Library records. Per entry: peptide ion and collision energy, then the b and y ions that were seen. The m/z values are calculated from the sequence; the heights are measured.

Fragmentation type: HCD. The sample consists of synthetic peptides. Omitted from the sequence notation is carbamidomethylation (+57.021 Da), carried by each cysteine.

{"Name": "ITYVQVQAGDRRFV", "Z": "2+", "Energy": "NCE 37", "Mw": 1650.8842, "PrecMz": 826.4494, "mz_array": [215.139,378.202,421.256,474.754,477.271,577.357,588.318,605.329,637.852,694.376,704.398,719.383,767.910,769.907,1047.569,1075.542,1175.628], "intensity_array": [4155,3601,2524,496,2473,10000,2147,1320,820,1437,525,2512,938,1963,528,467,965], "ann": ["b(2)","b(3)","y(3)","y(8)++","b(4)","y(4)","y(10)++","b(5)","y(11)++","b(12)++","b(6)","y(12)++","b(13)++","y(13)++","y(9)","b(10)","y(10)"]}

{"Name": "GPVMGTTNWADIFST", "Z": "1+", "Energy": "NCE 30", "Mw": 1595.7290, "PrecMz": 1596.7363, "mz_array": [155.081,254.150,385.190,442.212,543.260,644.307,758.350,944.429,1015.467,1130.494,1243.578], "intensity_array": [1327,2754,2739,1440,1748,2352,3850,6631,2979,10000,2069], "ann": ["b(2)","b(3)","b(4)","b(5)","b(6)","b(7)","b(8)","b(9)","b(10)","b(11)","b(12)"]}

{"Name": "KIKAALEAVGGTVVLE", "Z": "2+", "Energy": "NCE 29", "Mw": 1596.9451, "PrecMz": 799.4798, "mz_array": [148.060,242.186,261.145,360.213,370.281,413.263,441.318,462.797,512.355,519.819,570.343,619.877,625.440,669.411,674.372,725.953,754.482,825.519,924.588,981.609,1038.631,1139.678,1238.747,1337.815], "intensity_array": [3782,1138,10000,1738,704,854,621,1337,1251,1044,6504,9355,1862,9966,908,3386,2712,3560,5483,869,1076,2771,2864,2642], "ann": ["y(1)","b(2)","y(2)","y(3)","b(3)","b(8)++","b(4)","b(9)++","b(5)","b(11)++","b(12)++","b(13)++","b(6)","b(14)++","y(7)","b(15)++","b(7)","b(8)","b(9)","b(10)","b(11)","b(12)","b(13)","b(14)"]}

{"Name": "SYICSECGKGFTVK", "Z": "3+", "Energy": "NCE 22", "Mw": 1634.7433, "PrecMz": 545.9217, "mz_array": [147.113,246.181,251.103,347.229,364.187,368.721,448.737,513.258,524.217,551.319,556.774,636.789,693.331,736.435,745.326,774.863,896.466,1025.508,1112.541], "intensity_array": [94,33,2810,27,536,21,97,159,84,69,1326,6606,10000,27,10,212,44,12,78], "ann": ["y(1)","y(2)","b(2)","y(3)","b(3)","y(7)++","y(8)++","y(9)++","b(4)","y(5)","y(10)++","y(11)++","y(12)++","y(7)","b(13)++","y(13)++","y(8)","y(9)","y(10)"]}

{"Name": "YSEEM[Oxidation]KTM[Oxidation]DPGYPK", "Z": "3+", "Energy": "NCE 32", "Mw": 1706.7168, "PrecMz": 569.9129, "mz_array": [147.113,244.166,251.103,281.155,407.229,464.250,526.758,561.303,600.275,664.797,676.330,729.318,772.834,823.365,924.413,1052.508,1301.502], "intensity_array": [479,6753,1575,219,464,259,427,10000,793,533,486,992,2744,487,992,375,342], "ann": ["y(1)","y(2)","b(2)","y(5)++","y(3)","y(4)","y(9)++","y(5)","y(10)++","y(11)++","y(6)","y(12)++","y(13)++","y(7)","y(8)","y(9)","b(11)"]}

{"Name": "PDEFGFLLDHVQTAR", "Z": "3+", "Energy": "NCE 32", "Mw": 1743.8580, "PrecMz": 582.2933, "mz_array": [175.119,213.087,246.156,342.130,347.204,356.198,413.712,470.254,475.262,526.796,574.331,600.330,628.841,702.375,711.390,766.896,824.410,826.417,939.501,1052.585,1256.675], "intensity_array": [2529,6870,1136,5439,1930,3806,975,1462,6548,3442,5371,3601,10000,8198,5537,5205,7100,7256,6694,3318,1791], "ann": ["y(1)","b(2)","y(2)","b(3)","y(3)","y(6)++","y(7)++","y(8)++","y(4)","y(9)++","y(5)","y(10)++","y(11)++","y(12)++","y(6)","y(13)++","y(14)++","y(7)","y(8)","y(9)","y(11)"]}

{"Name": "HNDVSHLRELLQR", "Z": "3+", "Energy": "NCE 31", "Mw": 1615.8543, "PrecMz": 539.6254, "mz_array": [175.119,252.109,303.178,345.651,367.136,532.820,576.336,625.870,657.849,683.383,740.405], "intensity_array": [1259,1219,149,115,452,178,604,2356,182,3442,10000], "ann": ["y(1)","b(2)","y(2)","b(6)++","b(3)","y(8)++","y(9)++","y(10)++","b(11)++","y(11)++","y(12)++"]}

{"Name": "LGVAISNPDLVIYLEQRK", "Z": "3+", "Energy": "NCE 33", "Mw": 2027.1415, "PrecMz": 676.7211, "mz_array": [147.113,171.113,270.181,341.218,431.272,560.315,673.399,687.393,744.414,787.930,836.462,844.473,867.457,879.991,949.547,1048.615,1161.699,1373.779], "intensity_array": [3672,6567,5811,5786,2299,2378,2764,10000,2505,7812,8403,2379,1326,3420,8052,3328,1428,3943], "ann": ["y(1)","b(2)","b(3)","b(4)","y(3)","y(4)","y(5)","y(11)++","y(12)++","y(13)++","y(6)","y(14)++","b(9)","y(15)++","y(7)","y(8)","y(9)","y(11)"]}